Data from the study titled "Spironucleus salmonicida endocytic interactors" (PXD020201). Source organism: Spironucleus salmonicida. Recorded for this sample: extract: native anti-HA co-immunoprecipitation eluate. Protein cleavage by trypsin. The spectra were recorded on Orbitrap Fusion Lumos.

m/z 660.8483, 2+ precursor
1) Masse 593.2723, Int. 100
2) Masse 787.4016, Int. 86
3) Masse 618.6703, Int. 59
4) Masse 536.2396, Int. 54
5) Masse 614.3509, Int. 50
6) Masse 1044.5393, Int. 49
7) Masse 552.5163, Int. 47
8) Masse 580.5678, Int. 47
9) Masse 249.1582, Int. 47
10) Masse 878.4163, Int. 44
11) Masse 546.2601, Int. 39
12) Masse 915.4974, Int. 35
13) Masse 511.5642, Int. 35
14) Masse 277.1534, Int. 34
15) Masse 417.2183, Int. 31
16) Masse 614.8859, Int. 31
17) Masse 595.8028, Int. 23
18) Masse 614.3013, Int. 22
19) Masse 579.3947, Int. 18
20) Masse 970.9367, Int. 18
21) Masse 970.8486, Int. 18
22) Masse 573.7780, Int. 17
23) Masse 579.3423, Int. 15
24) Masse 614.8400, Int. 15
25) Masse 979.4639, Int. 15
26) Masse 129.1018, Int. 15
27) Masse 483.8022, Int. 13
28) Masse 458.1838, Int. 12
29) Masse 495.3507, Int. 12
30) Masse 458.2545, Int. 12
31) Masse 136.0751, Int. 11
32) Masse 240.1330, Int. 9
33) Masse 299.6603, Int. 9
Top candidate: LYEKQIENQR, 0.99
PTMs: none | Calculated mass: 1319.6834 Da | Matched intensity: 33% | Source protein: TNase-like domain-containing protein (SS50377_16930, V6LHU4) | Location: 509-518 | Measured neutral mass: 1319.682 Da
Annotated peaks: y3 at 417.22, y4 at 546.26, y6 at 787.40, y7 at 915.50, y7++ at 458.25, y8 at 1044.54, b2 at 277.15, a2 at 249.16, immonium Y at 136.08